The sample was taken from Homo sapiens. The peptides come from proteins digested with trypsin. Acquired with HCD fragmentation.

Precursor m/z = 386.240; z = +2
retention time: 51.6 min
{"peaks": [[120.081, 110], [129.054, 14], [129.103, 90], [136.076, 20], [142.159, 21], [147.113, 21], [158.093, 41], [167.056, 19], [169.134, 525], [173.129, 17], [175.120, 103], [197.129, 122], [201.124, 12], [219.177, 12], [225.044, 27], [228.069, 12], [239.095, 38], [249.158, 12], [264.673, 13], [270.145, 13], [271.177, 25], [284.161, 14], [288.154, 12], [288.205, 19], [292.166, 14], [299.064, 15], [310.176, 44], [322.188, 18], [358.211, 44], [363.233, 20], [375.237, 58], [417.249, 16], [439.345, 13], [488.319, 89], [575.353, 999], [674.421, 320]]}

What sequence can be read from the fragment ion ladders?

Precursor: m/z 386.240; charge: 2+; neutral mass: 770.465 Da.

y ions in order from the C-terminus, measured from water plus a proton (19.018):
y1 175.120: +156.102 = R
y2 288.205: +113.085 = L/I
y3 375.237: +87.032 = S
y4 488.319: +113.082 = L/I
y5 575.353: +87.034 = S
y6 674.421: +99.068 = V
Spacing between the final y ion and MH+: 97.05 = P

In the b series, reading runs from the N-terminus and begins at a proton (1.007):
b2 197.129: +196.122 = a mass that would fit P + V
b3 284.161: +87.032 = S

We match the spectrum to PVSLSLR, calculated mass 770.465 Da. The masses do not tell L from I, so that choice is not read from the ladders.

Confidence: very strong
Peak assignments: 575.353 -> y5, 169.134 -> a2, 674.421 -> y6, 197.129 -> b2, 175.120 -> y1, 488.319 -> y4, 375.237 -> y3, 358.211 -> y3-NH3, 158.093 -> y1-NH3, 271.177 -> y2-NH3, 288.205 -> y2, 173.129 -> SL-CO internal, 284.161 -> b3, 270.145 -> SLS-H2O internal, 288.154 -> SLS internal, 201.124 -> SL internal